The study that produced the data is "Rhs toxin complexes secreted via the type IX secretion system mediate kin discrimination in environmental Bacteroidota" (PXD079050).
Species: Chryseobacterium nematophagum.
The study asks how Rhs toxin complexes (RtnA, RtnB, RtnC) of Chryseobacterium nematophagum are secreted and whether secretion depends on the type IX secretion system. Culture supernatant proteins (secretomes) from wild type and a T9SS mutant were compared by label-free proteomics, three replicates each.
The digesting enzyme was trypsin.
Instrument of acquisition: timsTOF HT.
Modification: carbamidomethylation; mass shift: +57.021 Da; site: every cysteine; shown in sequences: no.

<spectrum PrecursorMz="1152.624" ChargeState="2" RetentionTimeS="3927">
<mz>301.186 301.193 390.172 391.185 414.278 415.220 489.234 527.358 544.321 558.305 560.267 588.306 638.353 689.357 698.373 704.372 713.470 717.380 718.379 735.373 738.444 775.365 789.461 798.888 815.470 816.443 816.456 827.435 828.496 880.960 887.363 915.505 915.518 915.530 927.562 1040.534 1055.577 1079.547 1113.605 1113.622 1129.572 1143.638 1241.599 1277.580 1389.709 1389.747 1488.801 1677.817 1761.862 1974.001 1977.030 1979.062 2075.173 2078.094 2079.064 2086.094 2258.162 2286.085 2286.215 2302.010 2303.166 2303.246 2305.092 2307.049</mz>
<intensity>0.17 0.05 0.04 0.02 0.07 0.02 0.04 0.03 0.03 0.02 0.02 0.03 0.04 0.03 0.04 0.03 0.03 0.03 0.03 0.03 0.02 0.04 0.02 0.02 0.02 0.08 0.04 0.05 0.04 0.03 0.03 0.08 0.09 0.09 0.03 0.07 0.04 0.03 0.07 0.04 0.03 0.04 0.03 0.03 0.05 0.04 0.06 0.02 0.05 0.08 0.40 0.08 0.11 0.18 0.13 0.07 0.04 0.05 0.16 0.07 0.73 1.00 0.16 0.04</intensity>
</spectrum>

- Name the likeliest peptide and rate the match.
  ILTPEYVVFEGEVDSVLLPGK
Probability: 0.99

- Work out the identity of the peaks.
  y3+ = 301.186, y4+ = 414.278, int DSVL = 415.220, int PEYV = 489.234, y5+ = 527.358, int PEYVV = 588.306, y7+ = 713.470, b6+ = 717.380, int PEYVVF = 735.373, b7+ = 816.456, y8+ = 828.496, b8+ = 915.518, y9+ = 927.562, y11+ = 1113.622, p-H2O++ = 1143.638, y13+ = 1389.709, y14+ = 1488.801, y18+ = 1977.030, y19+ = 2078.094

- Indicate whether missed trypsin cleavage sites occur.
  Zero missed sites.

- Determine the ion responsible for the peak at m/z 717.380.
  At m/z 717.380 the ion is b6+, which denotes the first 6 residues (ILTPEY), charge 1+.